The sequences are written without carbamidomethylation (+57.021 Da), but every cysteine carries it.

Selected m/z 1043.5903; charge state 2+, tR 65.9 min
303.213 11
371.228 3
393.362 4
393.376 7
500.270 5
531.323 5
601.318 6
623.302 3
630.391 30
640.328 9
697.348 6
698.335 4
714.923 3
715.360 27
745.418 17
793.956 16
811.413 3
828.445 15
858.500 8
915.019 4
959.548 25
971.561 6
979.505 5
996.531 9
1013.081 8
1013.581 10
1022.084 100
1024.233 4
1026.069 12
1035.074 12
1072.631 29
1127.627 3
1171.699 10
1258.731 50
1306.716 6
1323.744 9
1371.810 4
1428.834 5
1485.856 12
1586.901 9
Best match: (carb)-TLLETGGISVLTLDVLDKR
Certainty: 80%
Other candidates: something unlisted [20%]
Neutral mass: 2085.166 Da
Interpreted peaks: 1258.731 y11 | 630.391 y5 | 1072.631 y9 | 715.360 b7 | 959.548 y8 | 745.418 y6 | 793.956 y15²⁺ | 828.445 b8 | 1035.074 p-NH3²⁺ | 1485.856 y14 | 303.213 y2 | 1171.699 y10 | 996.531 b10-H2O | 1586.901 y15 | 640.328 b6-H2O | 1323.744 b13-H2O | 858.500 y7 | 971.561 y18²⁺ | 601.318 b5 | 697.348 b7-H2O | 1428.834 y13 | 531.323 y4 | 500.270 b4 | 915.019 y17²⁺ | 1371.810 y12 | 1127.627 b11 | 371.228 b3 | 714.923 y13²⁺

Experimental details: The proteins underwent trypsin digestion. Instrument: LTQ Orbitrap, CID.